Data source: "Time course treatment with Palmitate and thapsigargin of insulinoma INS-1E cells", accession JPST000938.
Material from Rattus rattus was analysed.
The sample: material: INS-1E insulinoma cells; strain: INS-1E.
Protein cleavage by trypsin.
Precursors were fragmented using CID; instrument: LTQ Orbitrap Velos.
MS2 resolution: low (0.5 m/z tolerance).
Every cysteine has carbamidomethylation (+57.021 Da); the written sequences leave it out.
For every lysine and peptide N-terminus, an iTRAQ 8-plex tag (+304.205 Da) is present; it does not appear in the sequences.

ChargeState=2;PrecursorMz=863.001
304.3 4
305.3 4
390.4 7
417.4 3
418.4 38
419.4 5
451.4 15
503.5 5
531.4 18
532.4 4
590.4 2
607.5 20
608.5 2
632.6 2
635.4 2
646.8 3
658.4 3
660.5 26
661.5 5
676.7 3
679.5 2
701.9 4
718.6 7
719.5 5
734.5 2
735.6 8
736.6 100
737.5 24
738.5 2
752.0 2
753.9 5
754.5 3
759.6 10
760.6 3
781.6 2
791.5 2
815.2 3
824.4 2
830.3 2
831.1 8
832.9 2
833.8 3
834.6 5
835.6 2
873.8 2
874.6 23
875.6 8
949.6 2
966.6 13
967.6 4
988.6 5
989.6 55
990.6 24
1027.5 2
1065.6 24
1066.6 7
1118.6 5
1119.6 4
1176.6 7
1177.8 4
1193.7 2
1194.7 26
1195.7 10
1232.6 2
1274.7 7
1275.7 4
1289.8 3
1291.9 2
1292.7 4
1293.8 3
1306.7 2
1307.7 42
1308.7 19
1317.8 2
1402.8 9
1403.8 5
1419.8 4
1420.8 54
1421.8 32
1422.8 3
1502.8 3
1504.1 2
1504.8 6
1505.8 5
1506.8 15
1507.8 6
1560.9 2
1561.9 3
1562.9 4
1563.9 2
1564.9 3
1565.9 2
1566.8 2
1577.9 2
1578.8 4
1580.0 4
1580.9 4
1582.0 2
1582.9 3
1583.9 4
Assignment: LIEVDDERK, 0.99
Elemental formula: C61[13C]14H129N19[15N]2O24; Theoretical neutral mass: 1723.9930 Da; Explained intensity: 66%; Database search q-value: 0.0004; Measured neutral mass: 1723.987 Da; Order taken from the database: none
Assignments:
390.4: a1
418.4: b1
419.4: b1 isotope
451.4: y1
503.5: a2
531.4: b2
532.4: b2 isotope
607.5: y2
608.5: y2 isotope
632.6: a3
660.5: b3
661.5: b3 isotope
718.6: y3-18
736.6: y3
737.5: y3 isotope
759.6: b4
760.6: b4 isotope
834.6: y4-17
835.6: y4-17 isotope
874.6: b5
875.6: b5 isotope
966.6: y5
967.6: y5 isotope
989.6: b6
990.6: b6 isotope
1065.6: y6
1066.6: y6 isotope
1118.6: b7
1119.6: b7 isotope
1176.6: y7-18
1194.7: y7
1195.7: y7 isotope
1274.7: b8
1275.7: b8 isotope
1289.8: y8-18
1307.7: y8
1308.7: y8 isotope